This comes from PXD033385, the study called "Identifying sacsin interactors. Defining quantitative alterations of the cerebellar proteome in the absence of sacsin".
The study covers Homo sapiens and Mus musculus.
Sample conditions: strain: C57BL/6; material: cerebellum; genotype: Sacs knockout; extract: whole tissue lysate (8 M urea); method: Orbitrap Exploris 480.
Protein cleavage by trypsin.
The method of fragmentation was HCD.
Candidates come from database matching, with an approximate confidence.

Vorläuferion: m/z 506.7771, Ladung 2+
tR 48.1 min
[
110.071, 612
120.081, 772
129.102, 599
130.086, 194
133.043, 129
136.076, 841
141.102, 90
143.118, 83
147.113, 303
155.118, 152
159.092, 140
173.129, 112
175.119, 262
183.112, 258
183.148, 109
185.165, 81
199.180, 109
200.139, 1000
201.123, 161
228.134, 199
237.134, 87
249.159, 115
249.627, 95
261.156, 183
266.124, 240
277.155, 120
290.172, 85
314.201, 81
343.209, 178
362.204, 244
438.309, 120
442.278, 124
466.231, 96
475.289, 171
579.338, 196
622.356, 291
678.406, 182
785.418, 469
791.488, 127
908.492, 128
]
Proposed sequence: NLYFLTNK (prob. 99%)
Modified residues: none
Elemental formula: C48H73N11O13
Theoretical neutral mass: 1011.5389 Da
Taxon: Mus musculus
What each peak is:
| m/z | ion |
|---|---|
| 120.081 | Imm-F |
| 129.102 | y_1-H2O |
| 130.086 | y_1-NH3 |
| 136.076 | Imm-Y |
| 147.113 | y_1 |
| 200.139 | a_2 |
| 228.134 | b_2 |
| 249.159 | LY-CO internal |
| 261.156 | y_2 |
| 277.155 | LY internal |
| 362.204 | y_3 |
| 475.289 | y_4 |
| 622.356 | y_5 |
| 785.418 | y_6 |